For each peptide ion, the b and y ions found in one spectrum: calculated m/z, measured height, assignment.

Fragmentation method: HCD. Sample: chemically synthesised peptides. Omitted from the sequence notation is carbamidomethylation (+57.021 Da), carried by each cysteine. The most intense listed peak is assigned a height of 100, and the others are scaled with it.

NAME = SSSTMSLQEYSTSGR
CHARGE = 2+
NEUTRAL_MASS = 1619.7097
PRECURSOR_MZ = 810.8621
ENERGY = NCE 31
peak_mz    Int. [%]   assignment
================================
175.071    11.4       b2
175.119    4.8        y1
232.140    7.4        y2
262.103    2.2        b3
319.172    11.4       y3
363.151    7.3        b4
400.183    6.1        y7 2+
420.220    13.5       y4
464.212    1.9        y8 2+
494.192    4.8        b5
507.252    34.3       y5
581.224    3.4        b6
629.790    1.8        y11 2+
670.315    40.7       y6
680.314    1.0        y12 2+
694.308    2.3        b7
723.830    0.7        y13 2+
799.358    52.4       y7
822.366    0.8        b8
927.417    86.8       y8
951.409    3.1        b9
1040.501   45.3       y9
1127.533   100.0      y10
1258.573   28.6       y11
1359.621   7.3        y12
1446.653   3.5        y13
END

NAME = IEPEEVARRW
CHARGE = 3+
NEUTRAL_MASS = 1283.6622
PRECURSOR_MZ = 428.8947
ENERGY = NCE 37
peak_mz    Int. [%]   assignment
================================
205.097    2.1        y1
243.134    13.2       b2
294.672    0.9        y4 2+
344.206    9.2        y5 2+
361.198    5.3        y2
408.727    19.0       y6 2+
473.249    26.3       y7 2+
517.299    0.6        y3
521.775    100.0      y8 2+
586.296    9.0        y9 2+
588.336    1.8        y4
687.405    1.3        y5
816.448    1.5        y6
945.490    2.3        y7
END

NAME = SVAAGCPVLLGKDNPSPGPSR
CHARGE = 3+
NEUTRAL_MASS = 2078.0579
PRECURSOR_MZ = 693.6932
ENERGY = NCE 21
peak_mz    Int. [%]   assignment
================================
175.119    3.4        y1
187.108    42.4       b2
258.145    31.7       b3
329.182    19.5       b4
349.185    4.6        y7 2+
386.203    6.3        b5
513.278    11.7       y5
546.234    8.8        b6
556.278    12.3       y11 2+
612.820    5.4        y12 2+
669.362    8.1        y13 2+
697.363    6.0        y7
742.355    5.2        b8
767.423    54.1       y15 2+
783.901    3.8        b16 2+
811.406    2.7        y8
847.438    18.9       y16 2+
855.439    33.1       b9
875.949    71.4       y17 2+
911.467    39.0       y18 2+
946.986    100.0      y19 2+
END

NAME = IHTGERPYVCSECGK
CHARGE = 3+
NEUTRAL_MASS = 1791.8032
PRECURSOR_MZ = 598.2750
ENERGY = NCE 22
peak_mz    Int. [%]   assignment
================================
147.113    0.3        y1
251.150    30.2       b2
347.685    0.9        b6 2+
352.198    4.4        b3
364.165    1.8        y3
527.277    0.5        b9 2+
550.231    0.5        y9 2+
628.282    1.0        y10 2+
692.803    1.2        y11 2+
715.330    1.8        b12 2+
721.314    13.5       y12 2+
740.270    0.5        y6
771.837    100.0      y13 2+
795.345    0.5        b13 2+
823.856    1.2        b14 2+
840.367    1.6        y14 2+
1099.455   0.6        y9
END

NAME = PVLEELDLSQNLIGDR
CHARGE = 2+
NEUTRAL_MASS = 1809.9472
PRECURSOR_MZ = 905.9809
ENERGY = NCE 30
peak_mz    Int. [%]   assignment
================================
175.119    25.3       y1
197.128    100.0      b2
290.146    3.5        y2
310.213    44.9       b3
347.167    49.5       y3
439.255    40.1       b4
460.251    22.8       y4
568.298    41.9       b5
573.336    10.5       y5
681.382    18.1       b6
687.378    15.4       y6
796.409    31.9       b7
815.437    21.6       y7
902.469    72.1       y8
909.493    9.1        b8
996.525    2.7        b9
1015.553   48.5       y9
1130.580   70.7       y10
1238.626   2.2        b11
1243.664   46.9       y11
1351.710   3.1        b12
1372.707   41.2       y12
1501.749   40.6       y13
1614.833   41.0       y14
1713.902   3.7        y15
END

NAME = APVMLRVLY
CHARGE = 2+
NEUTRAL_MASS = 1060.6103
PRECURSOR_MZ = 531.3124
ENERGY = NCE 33
peak_mz    Int. [%]   assignment
================================
169.097    34.4       b2
182.081    11.3       y1
268.166    11.8       b3
295.165    3.8        y2
334.699    4.8        b6 2+
384.233    4.2        b7 2+
394.234    0.2        y3
397.733    0.5        y6 2+
399.206    3.0        b4
440.775    1.6        b8 2+
447.267    0.5        y7 2+
495.794    40.5       y8 2+
512.290    0.6        b5
550.335    10.4       y4
663.419    32.0       y5
668.391    5.5        b6
767.460    8.7        b7
794.459    100.0      y6
880.544    5.3        b8
893.528    72.0       y7
990.581    8.7        y8
END

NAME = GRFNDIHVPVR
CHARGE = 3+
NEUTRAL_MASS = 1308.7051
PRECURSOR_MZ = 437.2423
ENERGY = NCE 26
peak_mz    Int. [%]   assignment
================================
175.119    9.0        y1
186.124    0.9        y3 2+
214.130    0.8        b2
274.187    0.8        y2
295.638    2.3        b5 2+
304.187    47.4       y5 2+
360.729    58.2       y6 2+
371.240    89.0       y3
420.709    81.6       b7 2+
470.243    16.9       b8 2+
470.309    55.1       y4
475.241    1.6        b4
518.770    1.2        b9 2+
548.799    2.7        y9 2+
568.304    2.0        b10 2+
590.268    100.0      b5
607.367    22.4       y5
703.352    50.0       b6
840.411    6.2        b7
939.480    1.0        b8
END

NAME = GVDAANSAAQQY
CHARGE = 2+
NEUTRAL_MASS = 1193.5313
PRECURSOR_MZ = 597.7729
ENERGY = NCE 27
peak_mz    Int. [%]   assignment
================================
157.097    20.7       b2
182.081    100.0      y1
272.124    39.0       b3
310.140    32.9       y2
343.161    16.7       b4
414.198    18.6       b5
438.198    10.6       y3
615.273    8.1        b7
686.310    12.6       b8
757.348    12.3       b9
885.406    16.4       b10
1013.465   19.0       b11
END

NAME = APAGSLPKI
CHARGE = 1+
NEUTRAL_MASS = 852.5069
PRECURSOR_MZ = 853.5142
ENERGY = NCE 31
peak_mz    Int. [%]   assignment
================================
169.097    14.5       b2
260.197    16.1       y2
357.250    100.0      y3
384.188    24.6       b5
470.334    10.8       y4
497.272    68.3       b6
614.387    23.5       y6
722.420    8.3        b8
782.477    17.0       y8
END

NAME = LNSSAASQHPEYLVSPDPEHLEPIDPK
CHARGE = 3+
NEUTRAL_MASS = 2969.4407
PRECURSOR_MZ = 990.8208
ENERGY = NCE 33
peak_mz    Int. [%]   assignment
================================
147.113    11.8       y1
228.134    9.1        b2
244.166    100.0      y2
315.166    3.2        b3
359.193    3.0        y3
474.761    2.2        y8 2+
544.273    2.2        b6
569.329    12.1       y5
587.809    6.8        y10 2+
643.294    1.2        b12 2+
645.322    1.3        y11 2+
693.849    2.4        y12 2+
698.372    3.7        y6
737.365    3.0        y13 2+
759.363    2.4        b8
811.456    3.5        y7
896.422    12.0       b9
948.515    3.0        y8
1038.020   1.7        y18 2+
1080.503   2.8        b20 2+
1122.517   2.1        b11
1174.610   7.8        y10
1201.567   4.3        b22 2+
1285.581   3.8        b12
1364.148   3.7        b25 2+
1386.690   4.9        y12
1398.665   3.5        b13
1473.722   2.5        y13
1497.733   3.9        b14
1584.765   2.4        b15
1796.845   3.1        b17
END

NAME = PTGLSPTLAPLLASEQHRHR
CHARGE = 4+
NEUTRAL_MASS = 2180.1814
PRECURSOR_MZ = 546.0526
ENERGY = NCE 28
peak_mz    Int. [%]   assignment
================================
175.119    2.0        y1
199.108    0.9        b2
256.129    0.4        b3
312.178    0.7        y2
367.202    0.5        y5 2+
369.213    1.7        b4
416.230    0.3        y10 3+
431.723    0.5        y6 2+
448.581    41.2       y11 3+
456.245    5.2        b5
472.260    4.9        y12 3+
475.239    2.7        y7 2+
510.758    9.8        y8 2+
553.298    0.4        b6
567.300    18.8       y9 2+
575.988    1.0        y15 3+
604.999    0.3        y16 3+
605.338    0.3        y4
623.842    10.1       y10 2+
654.346    13.2       b7
672.368    100.0      y11 2+
707.887    12.9       y12 2+
733.396    0.5        y5
764.429    5.4        y13 2+
767.430    9.0        b8
814.953    1.4        y14 2+
838.467    5.6        b9
863.479    0.5        y15 2+
1048.604   0.5        b11
END

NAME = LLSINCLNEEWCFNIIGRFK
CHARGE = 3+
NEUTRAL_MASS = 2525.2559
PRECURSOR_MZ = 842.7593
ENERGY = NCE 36
peak_mz    Int. [%]   assignment
================================
147.113    6.5        y1
227.175    82.6       b2
294.181    7.7        y2
314.207    38.5       b3
450.282    9.8        y3
507.304    100.0      y4
577.811    5.3        y9 2+
620.388    75.8       y5
670.850    6.2        y10 2+
733.472    28.3       y6
735.372    5.4        y11 2+
799.893    3.3        y12 2+
847.515    41.8       y7
856.914    8.9        y13 2+
913.456    8.7        y14 2+
993.472    8.4        y15 2+
994.583    45.1       y8
1050.493   9.3        y16 2+
1150.551   3.6        y18 2+
1154.614   52.1       y9
1340.693   38.5       y10
1469.736   22.7       y11
1598.778   10.3       y12
1712.821   17.2       y13
END

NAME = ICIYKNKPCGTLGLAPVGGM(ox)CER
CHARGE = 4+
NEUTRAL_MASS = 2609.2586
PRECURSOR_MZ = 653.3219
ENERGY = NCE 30
peak_mz    Int. [%]   assignment
================================
175.119    8.7        y1
274.122    61.2       b2
306.117    5.5        y4 2+
334.628    2.1        y5 2+
363.139    6.3        y6 2+
387.206    21.4       b3
461.199    100.0      y8 2+
464.192    6.2        y3
496.718    6.9        y9 2+
550.269    4.2        b4
668.249    13.7       y5
678.364    3.3        b5
725.271    86.4       y6
753.384    23.9       b13 2+
792.407    9.6        b6
809.926    26.7       b14 2+
824.339    24.3       y7
845.444    31.9       b15 2+
921.392    30.2       y8
END

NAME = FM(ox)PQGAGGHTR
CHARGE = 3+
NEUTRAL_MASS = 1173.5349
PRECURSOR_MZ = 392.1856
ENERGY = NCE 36
peak_mz    Int. [%]   assignment
================================
175.119    23.2       y1
207.116    12.4       y3 2+
235.627    6.8        y4 2+
264.138    13.1       y5 2+
276.167    23.3       y2
295.111    6.4        b2
299.656    6.2        y6 2+
328.167    5.7        y7 2+
392.196    0.8        y8 2+
413.226    11.5       y3
440.723    3.8        y9 2+
470.247    12.0       y4
527.268    41.7       y5
598.306    17.9       y6
655.327    100.0      y7
783.386    40.1       y8
END